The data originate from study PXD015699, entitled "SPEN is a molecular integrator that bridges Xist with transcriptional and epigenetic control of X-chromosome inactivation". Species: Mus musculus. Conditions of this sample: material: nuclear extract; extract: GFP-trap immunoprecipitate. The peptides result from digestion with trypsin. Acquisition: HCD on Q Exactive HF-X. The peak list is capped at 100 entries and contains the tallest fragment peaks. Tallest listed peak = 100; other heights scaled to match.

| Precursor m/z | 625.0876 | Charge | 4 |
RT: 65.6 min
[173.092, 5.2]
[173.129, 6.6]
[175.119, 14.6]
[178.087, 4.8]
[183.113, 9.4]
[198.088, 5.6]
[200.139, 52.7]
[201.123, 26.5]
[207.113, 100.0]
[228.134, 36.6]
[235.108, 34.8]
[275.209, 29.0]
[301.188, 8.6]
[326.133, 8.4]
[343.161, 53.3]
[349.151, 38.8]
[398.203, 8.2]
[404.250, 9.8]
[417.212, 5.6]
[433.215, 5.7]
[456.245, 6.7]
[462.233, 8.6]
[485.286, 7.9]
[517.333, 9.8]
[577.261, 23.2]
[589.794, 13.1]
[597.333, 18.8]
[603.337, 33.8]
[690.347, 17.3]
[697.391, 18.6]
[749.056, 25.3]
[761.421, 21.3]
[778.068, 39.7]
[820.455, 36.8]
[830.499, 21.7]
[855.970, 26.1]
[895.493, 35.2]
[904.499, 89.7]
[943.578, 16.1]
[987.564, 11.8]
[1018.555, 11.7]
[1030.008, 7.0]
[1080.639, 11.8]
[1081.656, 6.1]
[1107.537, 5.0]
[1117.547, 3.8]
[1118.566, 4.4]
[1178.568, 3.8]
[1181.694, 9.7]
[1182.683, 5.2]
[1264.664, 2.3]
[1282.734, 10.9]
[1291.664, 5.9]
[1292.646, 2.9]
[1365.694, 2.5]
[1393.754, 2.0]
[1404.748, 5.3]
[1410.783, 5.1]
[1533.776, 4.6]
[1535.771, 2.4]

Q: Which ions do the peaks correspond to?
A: 173.092 = internal AT, 200.139 = internal NI-CO, 207.113 = a2, 228.134 = internal NI, 235.108 = b2, 275.209 = y2, 343.161 = internal NID, 349.151 = b3, 398.203 = internal PATQ, 404.250 = y3, 456.245 = internal NIDI, 462.233 = b4, 517.333 = y4, 577.261 = b5, 603.337 = y16 3+, 690.347 = b6, 697.391 = y12-NH3 2+, 761.421 = y13-NH3 2+, 820.455 = y14 2+, 830.499 = y7, 855.970 = y15 2+, 895.493 = y16-H2O 2+, 904.499 = y16 2+, 943.578 = y8, 1018.555 = y18 2+, 1080.639 = y9, 1181.694 = y10, 1282.734 = y11, 1393.754 = y12-NH3, 1410.783 = y12

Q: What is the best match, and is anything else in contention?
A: AYNIDIPATQQTTHIEALLEKK
Match probability: 99%

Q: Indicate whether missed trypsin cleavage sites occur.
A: Missed sites: 1, after K21.

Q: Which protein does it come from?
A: Structural maintenance of chromosomes flexible hinge domain-containing protein 1 (Smchd1, Q6P5D8), residues 1675 to 1696.

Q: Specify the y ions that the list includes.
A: y2, y3, y4, y7, y8, y9, y10, y11, y12, y14, y15, y16 and y18.

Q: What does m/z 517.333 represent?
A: The ion y4 gives the peak at m/z 517.333; it corresponds to the last 4 residues (LEKK), charge 1+.